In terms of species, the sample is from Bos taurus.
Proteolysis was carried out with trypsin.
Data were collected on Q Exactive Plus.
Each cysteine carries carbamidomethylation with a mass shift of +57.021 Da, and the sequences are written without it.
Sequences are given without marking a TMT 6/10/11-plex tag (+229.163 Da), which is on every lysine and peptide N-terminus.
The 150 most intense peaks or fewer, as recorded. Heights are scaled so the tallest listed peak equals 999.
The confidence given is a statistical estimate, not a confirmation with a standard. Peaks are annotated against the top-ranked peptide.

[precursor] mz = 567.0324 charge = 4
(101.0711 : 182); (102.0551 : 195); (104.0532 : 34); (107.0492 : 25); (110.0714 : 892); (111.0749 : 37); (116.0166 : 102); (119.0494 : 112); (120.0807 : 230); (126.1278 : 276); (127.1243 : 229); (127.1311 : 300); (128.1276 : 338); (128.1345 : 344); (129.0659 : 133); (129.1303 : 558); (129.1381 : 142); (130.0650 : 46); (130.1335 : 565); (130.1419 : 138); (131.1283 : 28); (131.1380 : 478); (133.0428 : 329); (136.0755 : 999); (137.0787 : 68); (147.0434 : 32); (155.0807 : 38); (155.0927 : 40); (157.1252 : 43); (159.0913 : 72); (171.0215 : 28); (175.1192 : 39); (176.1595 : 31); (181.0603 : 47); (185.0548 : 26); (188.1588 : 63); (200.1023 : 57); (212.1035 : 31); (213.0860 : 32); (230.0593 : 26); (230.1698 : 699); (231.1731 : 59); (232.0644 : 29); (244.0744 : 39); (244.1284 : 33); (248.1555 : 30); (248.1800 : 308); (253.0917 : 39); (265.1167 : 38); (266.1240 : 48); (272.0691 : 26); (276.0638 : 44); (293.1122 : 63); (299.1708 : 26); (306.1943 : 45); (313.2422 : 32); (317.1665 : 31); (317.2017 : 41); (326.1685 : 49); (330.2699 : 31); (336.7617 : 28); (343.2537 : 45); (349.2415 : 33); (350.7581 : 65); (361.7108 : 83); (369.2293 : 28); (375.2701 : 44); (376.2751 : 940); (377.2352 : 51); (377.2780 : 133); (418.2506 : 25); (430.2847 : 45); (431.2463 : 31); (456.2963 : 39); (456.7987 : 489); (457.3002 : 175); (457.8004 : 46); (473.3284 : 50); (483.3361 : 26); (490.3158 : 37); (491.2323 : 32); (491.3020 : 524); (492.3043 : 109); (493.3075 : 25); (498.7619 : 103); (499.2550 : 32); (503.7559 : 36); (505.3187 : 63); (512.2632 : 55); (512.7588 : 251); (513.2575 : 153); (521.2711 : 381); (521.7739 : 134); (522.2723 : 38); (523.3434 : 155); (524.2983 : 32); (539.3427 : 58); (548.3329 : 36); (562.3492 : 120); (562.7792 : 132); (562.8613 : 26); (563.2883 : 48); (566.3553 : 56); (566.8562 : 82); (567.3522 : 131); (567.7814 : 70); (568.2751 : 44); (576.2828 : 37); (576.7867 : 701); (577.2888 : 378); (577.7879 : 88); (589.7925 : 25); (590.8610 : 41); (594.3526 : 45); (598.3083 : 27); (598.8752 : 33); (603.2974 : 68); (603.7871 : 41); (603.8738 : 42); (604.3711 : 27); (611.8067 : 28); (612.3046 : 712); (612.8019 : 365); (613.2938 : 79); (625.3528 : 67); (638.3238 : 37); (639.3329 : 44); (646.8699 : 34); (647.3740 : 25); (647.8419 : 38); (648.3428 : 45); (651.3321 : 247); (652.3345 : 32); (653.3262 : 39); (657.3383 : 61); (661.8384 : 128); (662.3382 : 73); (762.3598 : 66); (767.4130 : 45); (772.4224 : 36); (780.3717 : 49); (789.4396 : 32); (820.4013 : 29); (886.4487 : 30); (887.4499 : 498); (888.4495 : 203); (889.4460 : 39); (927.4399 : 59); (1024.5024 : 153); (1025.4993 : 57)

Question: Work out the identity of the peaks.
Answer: 136.0755 Imm-Y | 376.2751 y1 | 110.0714 Imm-H | 612.3046 b8++ | 576.7867 b7++ | 230.1698 whole tag | 130.1335 reporter ion | 129.1303 reporter ion | 491.3020 y2 | 887.4499 b5 | 131.1380 reporter ion | 577.2888 b7++ isotope | 612.8019 b8++ isotope | 128.1345 reporter ion | 128.1276 reporter ion | 133.0428 Imm-C(cam) | 127.1311 reporter ion | 126.1278 reporter ion | 512.7588 b6++ | 651.3321 y3 | 120.0807 Imm-F | 127.1243 reporter ion | 888.4495 b5 isotope | 102.0551 Imm-E | 101.0711 Imm-Q | 1024.5024 b6 | 513.2575 b6++ isotope | 129.1381 reporter ion | 130.1419 reporter ion | 377.2780 y1 isotope | 562.7792 prec-NH3++++ | 661.8384 b9++ | 492.3043 y2 isotope | 577.7879 b7++ 2nd isotope | 662.3382 b9++ isotope | 137.0787 Imm-Y isotope | 603.2974 b8-H2O++ | 625.3528 b3 | 762.3598 y4-H2O | 293.1122 YE internal | 231.1731 whole tag isotope | 1025.4993 b6 isotope | 200.1023 QA internal | 377.2352 b1 | 780.3717 y4 | 326.1685 y3++ | 266.1240 HQ internal | 276.0638 CD internal | 603.7871 b8-NH3++ | 253.0917 DH internal | 653.3262 b9-NH3++ | 889.4460 b5 2nd isotope | 265.1167 YE-CO internal | 111.0749 Imm-H isotope | 503.7559 b6-H2O++ | 772.4224 b4 | 349.2415 a1 | 652.3345 y3 isotope | 317.1665 y3-H2O++ | 299.1708 QAV internal | 493.3075 y2 2nd isotope

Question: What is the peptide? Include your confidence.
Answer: FFTFDHQAVYECDK, probability 0.99

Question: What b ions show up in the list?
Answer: b1, b3, b4, b5, b6, b7, b8 and b9.

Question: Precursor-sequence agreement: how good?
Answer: Calculated m/z 567.0317 implies an error of +1.2 ppm.